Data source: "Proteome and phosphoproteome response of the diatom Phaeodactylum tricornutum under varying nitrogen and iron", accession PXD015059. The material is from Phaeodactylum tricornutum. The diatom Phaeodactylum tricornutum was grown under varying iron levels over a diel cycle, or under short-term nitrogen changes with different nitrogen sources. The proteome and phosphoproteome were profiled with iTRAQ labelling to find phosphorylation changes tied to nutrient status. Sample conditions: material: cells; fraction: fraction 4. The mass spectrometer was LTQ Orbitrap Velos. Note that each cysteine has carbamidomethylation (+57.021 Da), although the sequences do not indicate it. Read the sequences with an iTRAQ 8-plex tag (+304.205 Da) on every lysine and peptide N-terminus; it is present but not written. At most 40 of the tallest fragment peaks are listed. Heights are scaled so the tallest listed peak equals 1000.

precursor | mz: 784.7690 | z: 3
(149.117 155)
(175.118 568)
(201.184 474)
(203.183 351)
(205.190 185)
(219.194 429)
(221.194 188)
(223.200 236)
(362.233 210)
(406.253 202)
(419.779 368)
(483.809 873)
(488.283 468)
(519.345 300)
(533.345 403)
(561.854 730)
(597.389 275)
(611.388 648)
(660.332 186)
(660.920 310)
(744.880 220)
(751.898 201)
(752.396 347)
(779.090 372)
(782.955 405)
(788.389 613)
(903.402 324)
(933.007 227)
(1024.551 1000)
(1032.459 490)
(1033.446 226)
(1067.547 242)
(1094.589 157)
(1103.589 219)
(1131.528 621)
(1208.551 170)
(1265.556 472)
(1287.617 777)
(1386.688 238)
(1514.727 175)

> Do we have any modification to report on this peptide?
No, there is none to report.

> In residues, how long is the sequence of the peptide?
16 amino acid residues.

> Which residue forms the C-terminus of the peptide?
R (arginine).

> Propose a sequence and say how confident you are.
1. TKQVGVVEDQGDEIAR - confident

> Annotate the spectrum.
b3++ (483.809) | y12+ (1287.617) | b5++ (561.854) | b6++ (611.388) | y10+ (1131.528) | y7+ (788.389) | y1+ (175.118) | y9+ (1032.459) | y4+ (488.283) | b9++ (782.955) | b4++ (533.345) | prec-NH3+++ (779.090) | b2++ (419.779) | y8+ (903.402) | b7++ (660.920) | y13+ (1386.688) | b12++ (933.007) | y9+ 13C (1033.446) | b1+ (406.253) | y6+ (660.332) | y14+ (1514.727)